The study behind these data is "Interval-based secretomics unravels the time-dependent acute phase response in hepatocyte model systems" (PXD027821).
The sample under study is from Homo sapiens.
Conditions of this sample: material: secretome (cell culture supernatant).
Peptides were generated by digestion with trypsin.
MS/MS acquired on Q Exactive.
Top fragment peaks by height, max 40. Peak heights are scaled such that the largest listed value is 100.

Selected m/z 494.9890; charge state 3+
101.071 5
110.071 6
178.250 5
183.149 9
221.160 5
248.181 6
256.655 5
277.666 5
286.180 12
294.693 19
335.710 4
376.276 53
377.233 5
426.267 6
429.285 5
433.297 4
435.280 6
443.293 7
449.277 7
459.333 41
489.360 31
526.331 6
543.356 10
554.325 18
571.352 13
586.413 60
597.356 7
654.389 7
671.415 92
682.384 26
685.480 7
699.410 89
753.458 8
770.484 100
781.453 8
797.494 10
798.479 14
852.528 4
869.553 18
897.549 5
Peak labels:
| m/z | ion |
|---|---|
| 376.276 | y1+ |
| 489.360 | y2+ |
| 586.413 | y3+ |
| 685.480 | y4+ |
| 443.293 | b2+ |
| 571.352 | b3+ |
| 286.180 | b3++ |
| 699.410 | b4+ |
| 798.479 | b5+ |
| 897.549 | b6+ |
| 449.277 | b6++ |
| 426.267 | b2-NH3+ |
| 554.325 | b3-NH3+ |
| 277.666 | b3-NH3++ |
| 682.384 | b4-NH3+ |
| 781.453 | b5-NH3+ |
| 543.356 | a3+ |
| 671.415 | a4+ |
| 770.484 | a5+ |
| 869.553 | a6+ |
| 101.071 | Imm-Q |
Best hit: [+229.1629]-RGQQVVPLK[+229.1629] (confidence 99%)
Mods: a TMT 6/10/11-plex tag on the N-terminus and a TMT 6/10/11-plex tag on K9
Calculated monoisotopic mass: 1481.9448 Da
Precursor mass error: +0.3 ppm
Explained intensity: 78%
From protein: Periplakin (PPL, O60437)
Position in protein: 384-392
Organism: Homo sapiens
Neutral mass: 1481.945 Da
Residues whose order the peaks leave open: R1-G2